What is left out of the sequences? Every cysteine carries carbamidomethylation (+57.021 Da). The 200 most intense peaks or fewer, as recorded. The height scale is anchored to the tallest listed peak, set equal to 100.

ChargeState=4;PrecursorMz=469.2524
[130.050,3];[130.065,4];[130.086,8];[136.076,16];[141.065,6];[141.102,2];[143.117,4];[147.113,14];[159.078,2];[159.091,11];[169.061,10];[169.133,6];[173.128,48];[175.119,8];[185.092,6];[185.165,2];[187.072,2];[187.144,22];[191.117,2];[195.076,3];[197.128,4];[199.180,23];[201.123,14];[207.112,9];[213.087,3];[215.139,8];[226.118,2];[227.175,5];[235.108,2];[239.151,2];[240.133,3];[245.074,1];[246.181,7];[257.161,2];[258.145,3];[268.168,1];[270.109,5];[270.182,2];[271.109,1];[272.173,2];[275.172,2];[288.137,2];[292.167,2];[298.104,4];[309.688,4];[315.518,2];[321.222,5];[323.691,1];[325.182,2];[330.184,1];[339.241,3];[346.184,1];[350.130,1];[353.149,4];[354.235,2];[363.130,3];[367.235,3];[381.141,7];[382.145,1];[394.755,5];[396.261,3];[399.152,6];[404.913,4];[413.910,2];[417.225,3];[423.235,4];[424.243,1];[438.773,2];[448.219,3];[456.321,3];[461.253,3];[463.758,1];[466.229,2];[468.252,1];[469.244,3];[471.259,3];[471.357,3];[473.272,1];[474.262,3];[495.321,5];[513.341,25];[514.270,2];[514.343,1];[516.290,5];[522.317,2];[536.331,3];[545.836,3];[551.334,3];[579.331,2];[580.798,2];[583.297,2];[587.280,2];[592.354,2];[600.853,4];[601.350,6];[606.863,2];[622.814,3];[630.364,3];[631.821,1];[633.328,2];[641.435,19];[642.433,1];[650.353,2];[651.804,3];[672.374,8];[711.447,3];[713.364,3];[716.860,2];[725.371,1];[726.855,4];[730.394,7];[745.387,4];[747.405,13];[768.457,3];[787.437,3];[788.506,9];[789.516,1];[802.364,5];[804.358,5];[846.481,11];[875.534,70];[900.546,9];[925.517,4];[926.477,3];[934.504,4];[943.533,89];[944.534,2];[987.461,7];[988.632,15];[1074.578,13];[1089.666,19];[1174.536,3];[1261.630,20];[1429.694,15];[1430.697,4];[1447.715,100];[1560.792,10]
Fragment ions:
147.113	y1
275.172	y2
461.253	y3
323.691	y5++
580.798	y9++
1261.630	y10
1447.715	y11
1560.792	y12
201.123	b2
130.086	y1-NH3
257.161	y2-H2O
258.145	y2-NH3
1429.694	y11-H2O
173.128	a2
159.091	Imm-W
1430.697	y11-H2O isotope
Putative peptide: TVLIWTQDRDGKWQK
Estimated probability: 99%
Mods: none
Molecular formula: C85H132N24O24
Theoretical neutral mass: 1872.9846 Da
Bond coverage: 9 of 14
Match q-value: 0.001
Taxon: Candida albicans
Measured neutral mass: 1872.980 Da
Order taken from the database: T1-V2, Q7-D10, G11-K12
Likely also present: EGETLSFKGPIVK, charge 3, m/z 468.93; its peaks: b2 187.072, y2 246.181, y4 456.321, y5 513.341, y6 641.435, y7 788.506, y8 875.534, y10 1089.666

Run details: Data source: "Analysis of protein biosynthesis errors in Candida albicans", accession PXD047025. The sample analysed here came from Candida albicans. Recorded for this sample: strain: T0; genotype: wild type; material: cells; medium: YPD; time: exponential phase (OD 1.0-1.5). Proteins were subjected to digestion with trypsin. The instrument was Q Exactive.